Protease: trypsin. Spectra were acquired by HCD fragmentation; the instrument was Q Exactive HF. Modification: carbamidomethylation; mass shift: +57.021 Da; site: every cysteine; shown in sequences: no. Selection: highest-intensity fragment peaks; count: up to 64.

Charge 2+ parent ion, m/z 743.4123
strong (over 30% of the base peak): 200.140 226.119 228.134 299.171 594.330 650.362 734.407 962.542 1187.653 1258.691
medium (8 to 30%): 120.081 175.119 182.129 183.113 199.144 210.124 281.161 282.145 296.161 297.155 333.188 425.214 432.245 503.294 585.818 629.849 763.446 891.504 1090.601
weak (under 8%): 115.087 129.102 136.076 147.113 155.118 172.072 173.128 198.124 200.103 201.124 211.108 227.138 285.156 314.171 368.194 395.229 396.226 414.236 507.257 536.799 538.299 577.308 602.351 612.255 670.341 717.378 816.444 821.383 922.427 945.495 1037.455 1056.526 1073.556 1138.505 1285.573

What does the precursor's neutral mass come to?
1484.810 Da. Working: subtract the proton mass 1.00728 from the m/z, then multiply by 2.

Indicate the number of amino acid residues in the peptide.
The peptide is 14 residues long.

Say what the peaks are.
175.119: y1 +R; 333.188: y3 +SA; 503.294: y5 +AV; 650.362: y6 +F; 763.446: y7 +I; 891.504: y8 +Q; 962.542: y9 +A; 1090.601: y10 +Q; 1187.653: y11 +P; 594.330: y11++; 1258.691: y12 +A; 629.849: y12++; 228.134: b2 +QV; 299.171: b3 +A; 396.226: b4 +P; 536.799: y10-H2O++; 585.818: y11-NH3++; 210.124: b2-H2O; 211.108: b2-NH3; 281.161: b3-H2O; 282.145: b3-NH3; 507.257: b5-NH3; 577.308: b6-H2O; 200.140: a2; 734.407: prec-H2O++; 198.124: int(PQ-CO); 200.103: int(QA); 226.119: int(PQ); 297.155: int(APQ); 368.194: int(APQA); 425.214: int(PQAQ); 538.299: int(PQAQI); 120.081: immonium F

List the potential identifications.
QVAPQAQIFAVSAR (prob. 99%)
Likely co-fragmented peptide: VTFTDTGLESEMR (2+), giving 201.124: b2; 821.383: y7; 922.427: y8; 1037.455: y9; 1138.505: y10; 1285.573: y11